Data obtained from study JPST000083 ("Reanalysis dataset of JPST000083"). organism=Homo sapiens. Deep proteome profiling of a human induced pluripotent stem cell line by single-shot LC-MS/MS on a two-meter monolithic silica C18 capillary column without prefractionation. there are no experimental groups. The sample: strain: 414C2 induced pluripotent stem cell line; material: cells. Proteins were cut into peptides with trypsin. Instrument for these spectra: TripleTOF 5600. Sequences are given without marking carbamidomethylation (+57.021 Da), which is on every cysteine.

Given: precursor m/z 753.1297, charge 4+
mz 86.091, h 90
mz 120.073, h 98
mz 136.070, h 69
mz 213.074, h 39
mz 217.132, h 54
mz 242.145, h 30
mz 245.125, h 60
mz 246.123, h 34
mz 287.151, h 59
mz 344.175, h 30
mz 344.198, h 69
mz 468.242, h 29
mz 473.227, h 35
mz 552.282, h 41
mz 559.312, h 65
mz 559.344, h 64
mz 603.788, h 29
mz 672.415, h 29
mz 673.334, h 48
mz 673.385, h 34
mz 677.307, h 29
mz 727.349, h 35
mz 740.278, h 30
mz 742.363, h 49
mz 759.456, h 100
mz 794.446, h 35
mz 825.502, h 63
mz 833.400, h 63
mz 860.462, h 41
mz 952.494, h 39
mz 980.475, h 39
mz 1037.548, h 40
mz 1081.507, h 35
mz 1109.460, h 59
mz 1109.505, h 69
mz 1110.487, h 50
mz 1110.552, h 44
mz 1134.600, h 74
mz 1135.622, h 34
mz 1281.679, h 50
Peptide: FRPNTGCFEPFVLYFPDYSIGNLQK [highly likely]
Mods: only the fixed ones | Explained intensity: 30% | Neutral mass: 3008.490 Da
What each peak is:
ion	m/z
b2-NH3	287.151
y5	559.312
b10 2+	603.788
y6	672.415
b6	673.334
b11 2+	677.307
y7	759.456
y9	1037.548
b9	1109.505
y10	1134.600
y11	1281.679